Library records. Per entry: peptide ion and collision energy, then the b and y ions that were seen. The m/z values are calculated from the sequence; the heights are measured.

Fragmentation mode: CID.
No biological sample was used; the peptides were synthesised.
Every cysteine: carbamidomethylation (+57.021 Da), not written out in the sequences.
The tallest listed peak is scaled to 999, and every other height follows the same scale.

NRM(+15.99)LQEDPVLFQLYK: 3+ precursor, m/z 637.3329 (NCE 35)
m=212.134 h=20 y3^2+
m=271.151 h=30 b2
m=310.176 h=200 y2
m=330.168 h=90 b5^2+
m=349.697 h=20 y5^2+
m=394.690 h=110 b6^2+
m=406.239 h=50 y6^2+
m=418.187 h=30 b3
m=423.260 h=100 y3
m=452.203 h=559 b7^2+
m=455.773 h=20 y7^2+
m=500.729 h=340 b8^2+
m=504.300 h=959 y8^2+
m=531.271 h=140 b4
m=550.264 h=719 b9^2+
m=551.319 h=200 y4
m=561.813 h=200 y9^2+
m=606.806 h=999 b10^2+
m=626.335 h=100 y10^2+
m=659.329 h=180 b5
m=680.340 h=200 b11^2+
m=690.364 h=60 y11^2+
m=698.387 h=689 y5
m=744.369 h=190 b12^2+
m=746.906 h=40 y12^2+
m=788.372 h=110 b6
m=800.911 h=839 b13^2+
m=811.471 h=539 y6
m=820.424 h=40 y13^2+
m=882.443 h=739 b14^2+
m=898.474 h=20 y14^2+
m=903.399 h=579 b7
m=910.540 h=130 y7
m=1007.592 h=450 y8
m=1099.520 h=70 b9
m=1122.619 h=60 y9
m=1251.662 h=30 y10

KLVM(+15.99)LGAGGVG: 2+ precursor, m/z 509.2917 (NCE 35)
m=175.108 h=20 y2
m=289.151 h=20 y4
m=341.255 h=50 b3
m=360.188 h=10 y5
m=417.209 h=50 y6
m=422.241 h=110 b9^2+
m=471.776 h=999 b10^2+
m=488.290 h=60 b4
m=530.293 h=40 y7
m=601.374 h=80 b5
m=658.396 h=20 b6
m=677.329 h=60 y8
m=729.433 h=70 b7
m=776.397 h=20 y9
m=786.454 h=40 b8
m=843.476 h=250 b9

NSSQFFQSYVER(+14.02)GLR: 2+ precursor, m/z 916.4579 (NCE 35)
m=288.203 h=100 y2
m=289.114 h=30 b3
m=345.224 h=729 y3
m=417.173 h=120 b4
m=453.761 h=30 y7^2+
m=497.277 h=200 y8^2+
m=515.341 h=999 y4
m=561.307 h=180 y9^2+
m=564.241 h=250 b5
m=634.841 h=190 y10^2+
m=644.384 h=80 y5
m=708.375 h=330 y11^2+
m=711.310 h=170 b6
m=743.452 h=130 y6
m=744.349 h=160 b12^2+
m=772.860 h=340 b13^2+
m=815.920 h=669 y13^2+
m=829.402 h=90 b14^2+
m=839.368 h=150 b7
m=859.436 h=240 y14^2+
m=906.516 h=80 y7
m=926.400 h=70 b8
m=993.548 h=230 y8
m=1089.464 h=120 b9
m=1121.606 h=100 y9
m=1188.532 h=70 b10
m=1268.675 h=120 y10
m=1317.575 h=160 b11
m=1415.743 h=80 y11
m=1487.691 h=270 b12
m=1543.802 h=40 y12
m=1544.713 h=100 b13
m=1630.834 h=280 y13
m=1657.797 h=559 b14